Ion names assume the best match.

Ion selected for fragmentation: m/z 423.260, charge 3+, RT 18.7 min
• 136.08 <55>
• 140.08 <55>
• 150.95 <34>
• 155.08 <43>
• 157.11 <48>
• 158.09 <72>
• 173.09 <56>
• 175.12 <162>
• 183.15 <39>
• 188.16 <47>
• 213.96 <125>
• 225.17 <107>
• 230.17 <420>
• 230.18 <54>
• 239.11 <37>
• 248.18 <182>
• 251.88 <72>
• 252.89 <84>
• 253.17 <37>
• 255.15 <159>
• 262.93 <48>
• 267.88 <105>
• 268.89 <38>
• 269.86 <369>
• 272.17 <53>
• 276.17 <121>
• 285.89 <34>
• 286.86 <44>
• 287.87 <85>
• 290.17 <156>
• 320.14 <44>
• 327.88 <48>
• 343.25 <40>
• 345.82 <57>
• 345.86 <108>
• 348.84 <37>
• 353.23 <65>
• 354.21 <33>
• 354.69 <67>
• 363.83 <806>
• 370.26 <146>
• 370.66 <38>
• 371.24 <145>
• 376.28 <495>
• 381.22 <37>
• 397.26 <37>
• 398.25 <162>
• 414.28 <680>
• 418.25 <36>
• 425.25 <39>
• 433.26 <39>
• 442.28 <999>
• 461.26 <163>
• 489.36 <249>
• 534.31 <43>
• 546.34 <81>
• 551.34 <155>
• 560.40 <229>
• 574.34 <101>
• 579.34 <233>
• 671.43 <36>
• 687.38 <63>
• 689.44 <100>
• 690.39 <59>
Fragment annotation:
376.28	y1
489.36	y2
560.40	y3
689.44	y4
371.24	b3
442.28	b4
579.34	b5
290.17	b5^2+
354.69	b6^2+
671.43	y4-H2O
253.17	b2-NH3
353.23	b3-H2O
354.21	b3-NH3
425.25	b4-NH3
343.25	a3
414.28	a4
551.34	a5
230.17	whole tag
Plausible peptides: {"RITAHEALK[+229.1629]": "99%"}
Modifications: a TMT 6/10/11-plex tag on K9
Backbone bonds with an ion: 6 of 8
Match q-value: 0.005
Source protein: Calcium/calmodulin-dependent protein kinase type II subunit beta (Camk2b, P28652)
Location: 260-268
Species: Mus musculus
Measured neutral mass: 1266.758 Da
Residues the ladder does not order: R1-T3

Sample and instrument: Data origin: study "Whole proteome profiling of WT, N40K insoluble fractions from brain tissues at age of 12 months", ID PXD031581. Sample organism: Mus musculus. Conditions of this sample: run type: fraction series; material: hippocampus; time: 12 months of age; extract: RIPA-insoluble fraction (8 M urea, 2% SDS); tmt mix: wild type and N40K transgenic; fraction: 33. The protease here was trypsin. Recorded with HCD fragmentation (instrument: Q Exactive HF).